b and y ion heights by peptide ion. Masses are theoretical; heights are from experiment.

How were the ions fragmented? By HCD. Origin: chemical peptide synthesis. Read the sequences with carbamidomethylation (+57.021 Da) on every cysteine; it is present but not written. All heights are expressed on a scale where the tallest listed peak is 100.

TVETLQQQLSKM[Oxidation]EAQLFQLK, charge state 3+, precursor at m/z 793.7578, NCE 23
147.113	5	y1
201.123	40	b2
260.197	5	y2
330.166	12	b3
388.255	5	y3
431.214	6	b4
535.324	10	y4
544.298	5	b5
626.342	6	y10^2+
648.408	6	y5
669.858	10	y11^2+
672.356	4	b6
702.364	5	b12^2+
726.400	5	y12^2+
766.885	10	b13^2+
776.466	10	y6
790.429	6	y13^2+
800.415	3	b7
802.403	8	b14^2+
847.504	9	y7
854.459	13	y14^2+
866.433	8	b15^2+
918.488	27	y15^2+
922.975	9	b16^2+
975.030	17	y16^2+
976.546	4	y8
996.509	3	b17^2+
1025.554	36	y17^2+
1041.557	4	b9
1060.538	3	b18^2+
1090.075	100	y18^2+
1117.080	3	b19^2+
1123.582	3	y9

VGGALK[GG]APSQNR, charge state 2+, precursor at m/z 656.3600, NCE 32
157.097	2	b2
175.119	4	y1
214.119	10	b3
285.156	15	b4
289.162	3	y2
398.240	6	b5
417.220	3	y3
457.744	8	y7^2+
504.252	5	y4
514.286	12	y8^2+
549.804	5	y9^2+
578.315	4	y10^2+
601.305	99	y5
606.826	6	y11^2+
640.378	13	b6
672.342	100	y6
711.415	10	b7
914.480	59	y7
1027.564	17	y8
1098.601	2	y9
1155.623	2	y10
1212.644	3	y11

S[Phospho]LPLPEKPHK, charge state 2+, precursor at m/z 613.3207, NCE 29
147.113	7	y1
281.090	4	b2
284.172	2	y2
368.211	16	y6^2+
378.142	6	b3
381.224	12	y3
424.753	3	y7^2+
473.279	94	y8^2+
509.319	6	y4
529.821	5	y9^2+
638.362	2	y5
735.415	100	y6
848.499	21	y7
945.552	25	y8

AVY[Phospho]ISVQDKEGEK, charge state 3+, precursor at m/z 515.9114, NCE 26
147.113	6	y1
171.113	13	b2
333.177	3	y3
414.142	8	b3
417.204	2	y7^2+
462.219	3	y4
466.738	1	y8^2+
510.254	23	y9^2+
527.227	3	b4
566.796	16	y10^2+
590.314	3	y5
614.259	4	b5
688.311	100	y11^2+
705.341	7	y6
737.845	15	y12^2+
833.400	7	y7
1019.500	5	y9

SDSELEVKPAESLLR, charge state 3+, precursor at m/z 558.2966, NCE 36
175.119	10	y1
203.066	30	b2
288.203	3	y2
290.098	6	b3
393.229	11	y7^2+
401.287	2	y3
419.141	2	b4
457.277	9	y8^2+
488.319	12	y4
506.811	1	y9^2+
571.332	2	y10^2+
617.362	8	y5
627.874	5	y11^2+
688.399	10	y6
692.396	1	y12^2+
735.912	3	y13^2+
785.452	100	y7
913.547	17	y8
1012.615	8	y9
1141.658	4	y10

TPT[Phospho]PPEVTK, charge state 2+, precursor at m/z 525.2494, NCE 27
147.113	10	y1
199.108	39	b2
248.160	9	y2
335.692	7	y6^2+
347.229	5	y3
380.122	30	b3
474.726	74	y8^2+
573.324	16	y5
670.377	100	y6
703.270	3	b6
802.338	5	b7
851.391	7	y7
903.386	2	b8
948.444	3	y8